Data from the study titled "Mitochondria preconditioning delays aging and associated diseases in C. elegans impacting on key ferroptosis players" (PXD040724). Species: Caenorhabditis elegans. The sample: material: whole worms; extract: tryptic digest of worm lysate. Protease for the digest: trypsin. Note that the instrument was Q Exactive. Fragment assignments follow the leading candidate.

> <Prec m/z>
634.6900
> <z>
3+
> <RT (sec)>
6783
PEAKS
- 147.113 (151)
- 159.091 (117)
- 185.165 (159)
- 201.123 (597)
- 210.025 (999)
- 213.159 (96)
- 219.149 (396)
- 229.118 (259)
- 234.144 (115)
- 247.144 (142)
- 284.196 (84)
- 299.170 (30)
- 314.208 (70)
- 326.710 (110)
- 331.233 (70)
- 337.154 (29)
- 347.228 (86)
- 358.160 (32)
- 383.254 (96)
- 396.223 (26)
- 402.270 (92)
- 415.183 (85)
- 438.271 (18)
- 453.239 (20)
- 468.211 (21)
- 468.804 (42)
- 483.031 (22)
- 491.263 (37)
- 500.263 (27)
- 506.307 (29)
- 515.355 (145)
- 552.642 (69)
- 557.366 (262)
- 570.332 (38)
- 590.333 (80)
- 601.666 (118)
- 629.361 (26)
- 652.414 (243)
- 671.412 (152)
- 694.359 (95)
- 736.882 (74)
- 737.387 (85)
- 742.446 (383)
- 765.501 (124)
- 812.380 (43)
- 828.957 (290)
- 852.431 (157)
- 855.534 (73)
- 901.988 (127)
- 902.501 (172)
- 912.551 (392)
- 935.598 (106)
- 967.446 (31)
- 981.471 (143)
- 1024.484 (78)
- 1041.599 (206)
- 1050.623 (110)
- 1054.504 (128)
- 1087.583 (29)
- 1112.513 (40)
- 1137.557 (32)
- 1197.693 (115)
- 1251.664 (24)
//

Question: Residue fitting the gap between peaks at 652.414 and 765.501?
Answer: The difference is 113.087, which corresponds to leucine or isoleucine (L/I), residue mass 113.084.

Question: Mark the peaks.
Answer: {"y1": 147.113, "a2": 219.149, "b2": 247.144, "GII internal": 284.196, "y3-NH3": 314.208, "y6++": 326.710, "y3": 331.233, "y7++": 383.254, "y4": 402.270, "y5": 515.355, "y15+++": 552.642, "y16+++": 601.666, "y6": 652.414, "b12++": 694.359, "y7": 765.501, "b7": 852.431, "y16++": 901.988, "y9": 935.598, "b8": 967.446, "b9": 1024.484, "y10": 1050.623, "b10": 1137.557, "y11": 1197.693}

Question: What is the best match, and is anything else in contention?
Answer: VFSENKFDGIIHLAALK
Probability correct: 0.99